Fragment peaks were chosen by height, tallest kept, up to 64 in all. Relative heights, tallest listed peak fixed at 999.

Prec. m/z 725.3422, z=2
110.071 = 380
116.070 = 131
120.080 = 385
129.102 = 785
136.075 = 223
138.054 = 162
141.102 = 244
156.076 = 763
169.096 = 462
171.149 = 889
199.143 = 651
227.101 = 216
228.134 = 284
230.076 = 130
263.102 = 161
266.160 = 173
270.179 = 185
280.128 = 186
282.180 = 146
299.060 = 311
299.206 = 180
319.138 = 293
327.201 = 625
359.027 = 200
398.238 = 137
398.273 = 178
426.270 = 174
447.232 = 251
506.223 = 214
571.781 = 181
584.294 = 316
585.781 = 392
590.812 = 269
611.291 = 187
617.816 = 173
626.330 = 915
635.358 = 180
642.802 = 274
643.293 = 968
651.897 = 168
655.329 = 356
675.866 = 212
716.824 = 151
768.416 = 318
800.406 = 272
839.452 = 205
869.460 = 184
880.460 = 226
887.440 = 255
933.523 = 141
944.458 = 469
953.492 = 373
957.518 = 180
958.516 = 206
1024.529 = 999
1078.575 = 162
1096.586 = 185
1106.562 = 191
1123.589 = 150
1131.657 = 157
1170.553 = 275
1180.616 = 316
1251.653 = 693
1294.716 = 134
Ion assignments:
280.128 → y2 +NF
506.223 → y4 +PE
169.096 → b2 +PA
282.180 → b3 +I
800.406 → b8
887.440 → b9 +S
944.458 → b10 +G
1170.553 → b12 +PE
585.781 → b12^2
642.802 → b13^2 +N
263.102 → y2-NH3
880.460 → b10-CH4SO
1106.562 → b12-CH4SO
141.102 → a2
716.824 → precursor-NH3^2
120.080 → imm F
Sequence: PAIM(+15.99)RSGASGPENF - 0.99
Modifications: oxidation on M4
Precursor mass error: -1.4 ppm
Matched intensity: 22%
Backbone bonds with an ion: 7 of 13
Protein: Talin-1 (TLN1, Q9Y490)
Position in protein: 450-463
Observed mass: 1448.670 Da
Order taken from the database: P1-A2, M4-A8, P11-E12
Probable co-eluting peptide: VVAGVANALAHKYH, 2+, precursor 725.40. Ions: y1 156.076, b2 199.143, b3 270.179, y2 319.138, b4 327.201, b5 426.270, y3 447.232, y4 584.294, y5 655.329, y6 768.416, y7 839.452, y8 953.492, y9 1024.529, b12 1131.657, y11 1180.616, y12 1251.653, b13 1294.716

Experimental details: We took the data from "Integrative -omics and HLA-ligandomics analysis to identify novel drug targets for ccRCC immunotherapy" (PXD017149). The sample was prepared from Homo sapiens. Experimental condition: material: tumor tissue; clinical group: clear cell renal cell carcinoma; extract: HLA class II peptides (Tü39 and L243 immunoprecipitation). A protease was not used on the sample before the peptides were measured. Data were collected with HCD fragmentation on LTQ Orbitrap.